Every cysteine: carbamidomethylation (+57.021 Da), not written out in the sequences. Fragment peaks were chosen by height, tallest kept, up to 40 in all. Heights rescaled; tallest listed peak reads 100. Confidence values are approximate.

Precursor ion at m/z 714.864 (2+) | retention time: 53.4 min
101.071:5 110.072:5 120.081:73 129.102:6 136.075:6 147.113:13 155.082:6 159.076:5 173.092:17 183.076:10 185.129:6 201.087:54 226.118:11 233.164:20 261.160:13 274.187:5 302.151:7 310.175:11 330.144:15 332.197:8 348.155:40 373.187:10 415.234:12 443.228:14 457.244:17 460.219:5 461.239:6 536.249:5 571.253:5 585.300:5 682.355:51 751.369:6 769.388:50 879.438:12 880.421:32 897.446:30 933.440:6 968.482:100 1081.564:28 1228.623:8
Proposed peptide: EAFLAQSPQFYK
Confidence: confident, 99%
Not ruled out: none in contention
Formula: C68H97N15O19 | Calculated monoisotopic mass: 1427.7085 Da | Intensity explained: 91% | Backbone bonds with an ion: 10 of 11 | From protein: Aspartate--tRNA ligase, cytoplasmic (SMACR_00193, A0A8S9A0Y6) | Protein positions: 321-332 | Species: Sordaria macrospora | Observed mass: 1427.713 Da
Assigned peaks: immonium Q 101.071, immonium F 120.081, y1-18 129.102, immonium Y 136.075, y1 147.113, a2 173.092, b2-18 183.076, int LA 185.129, b2 201.087, int PQ 226.118, int FL-28 233.164, int FL 261.160, y2 310.175, b3-18 330.144, int AFL 332.197, b3 348.155, int PQF 373.187, b4-18 443.228, y3 457.244, int SPQF 460.219, b4 461.239, int PQFY 536.249, y4 585.300, y5 682.355, y6 769.388, y7-18 879.438, y7-17 880.421, y7 897.446, y8 968.482, y9 1081.564

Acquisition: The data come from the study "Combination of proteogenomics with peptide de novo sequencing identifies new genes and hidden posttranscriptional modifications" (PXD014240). Taxon: Sordaria macrospora. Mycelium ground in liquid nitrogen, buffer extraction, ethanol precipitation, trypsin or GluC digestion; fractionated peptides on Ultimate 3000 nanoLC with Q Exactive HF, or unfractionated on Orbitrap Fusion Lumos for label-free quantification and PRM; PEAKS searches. Sample details: strain: R19027 (wild type); genotype: wild type; genome: PRJNA391581; material: mycelium; time: 7 days; medium: BMM liquid medium; method: trypsin digestion, pH 8. Protease used: trypsin.